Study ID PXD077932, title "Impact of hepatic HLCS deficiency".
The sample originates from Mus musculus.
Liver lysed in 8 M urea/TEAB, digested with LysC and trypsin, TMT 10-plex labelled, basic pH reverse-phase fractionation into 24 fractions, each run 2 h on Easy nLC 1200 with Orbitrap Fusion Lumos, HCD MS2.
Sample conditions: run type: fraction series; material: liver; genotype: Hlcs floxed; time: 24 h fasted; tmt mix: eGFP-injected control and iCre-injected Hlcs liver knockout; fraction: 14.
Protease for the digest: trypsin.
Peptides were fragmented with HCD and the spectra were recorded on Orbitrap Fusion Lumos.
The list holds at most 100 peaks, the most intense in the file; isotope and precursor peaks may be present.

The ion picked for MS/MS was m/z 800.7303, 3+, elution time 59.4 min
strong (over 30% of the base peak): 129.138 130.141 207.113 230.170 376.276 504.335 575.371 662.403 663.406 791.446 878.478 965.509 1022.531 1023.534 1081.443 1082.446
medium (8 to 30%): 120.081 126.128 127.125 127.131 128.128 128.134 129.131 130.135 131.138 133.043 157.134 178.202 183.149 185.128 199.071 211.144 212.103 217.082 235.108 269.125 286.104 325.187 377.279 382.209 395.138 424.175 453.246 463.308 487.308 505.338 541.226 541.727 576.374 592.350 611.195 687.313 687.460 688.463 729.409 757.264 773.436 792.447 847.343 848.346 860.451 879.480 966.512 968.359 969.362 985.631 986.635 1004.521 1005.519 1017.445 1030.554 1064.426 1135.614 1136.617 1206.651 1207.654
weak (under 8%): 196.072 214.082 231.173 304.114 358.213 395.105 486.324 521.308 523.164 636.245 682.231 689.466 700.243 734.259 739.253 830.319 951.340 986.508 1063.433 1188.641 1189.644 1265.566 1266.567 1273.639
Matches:
#1 SFC(+57.02)SM(+15.99)AGPNLIAIGSSESAQK(+229.16), probability 99%
PTMs: carbamidomethylation on C3, oxidation on M5 and a TMT 6/10/11-plex tag on K21
Formula: C98[13C]4H167N26[15N]O35S2
Matched intensity: 83%
Cleavages seen: 16 of 20
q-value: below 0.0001
Protein match: N(G),N(G)-dimethylarginine dimethylaminohydrolase 1 (Ddah1, Q9CWS0)
Protein's organism: Mus musculus
Residues whose order the peaks leave open: S1-F2, S4-A6, P8-N9
Peak labels:
  376.276 y1
  504.335 y2
  575.371 y3
  662.403 y4
  791.446 y5
  878.478 y6
  965.509 y7
  1022.531 y8
  1135.614 y9
  1206.651 y10
  235.108 b2
  395.138 b3
  700.243 b6
  757.264 b7
  968.359 b9
  1081.443 b10
  1265.566 b12
  486.324 y2-18
  487.308 y2-17
  773.436 y5-18
  1004.521 y8-18
  1188.641 y10-18
  611.195 b5-18
  636.245 b6-64
  682.231 b6-18
  739.253 b7-18
  951.340 b9-17
  1017.445 b10-64
  1063.433 b10-18
  1064.426 b10-17
  207.113 a2
  157.134 int IA-28
  185.128 int IA
  199.071 int SE-18
  212.103 int PN
  217.082 int SE
  269.125 int GPN
  286.104 int SSE-18
  304.114 int SSE
  325.187 int PNL
  382.209 int GPNL
  395.105 int C(+57.02)SM(+15.99)
  120.081 immonium F
  133.043 immonium C(cam)
  230.170 whole tag
  126.128 tag reporter
  127.125 tag reporter
  127.131 tag reporter
  128.128 tag reporter
  128.134 tag reporter
  129.131 tag reporter
  129.138 tag reporter
  130.135 tag reporter
  130.141 tag reporter
  131.138 tag reporter
  231.173 whole tag iso1
  377.279 y1 iso1
  505.338 y2 iso1
  576.374 y3 iso1
  663.406 y4 iso1
  792.447 y5 iso1
  879.480 y6 iso1
  966.512 y7 iso1
  969.362 b9 iso1
  1005.519 y8-18 iso1
  1023.534 y8 iso1
  1082.446 b10 iso1
  1136.617 y9 iso1
  1189.644 y10-18 iso1
  1207.654 y10 iso1
  1266.567 b12 iso1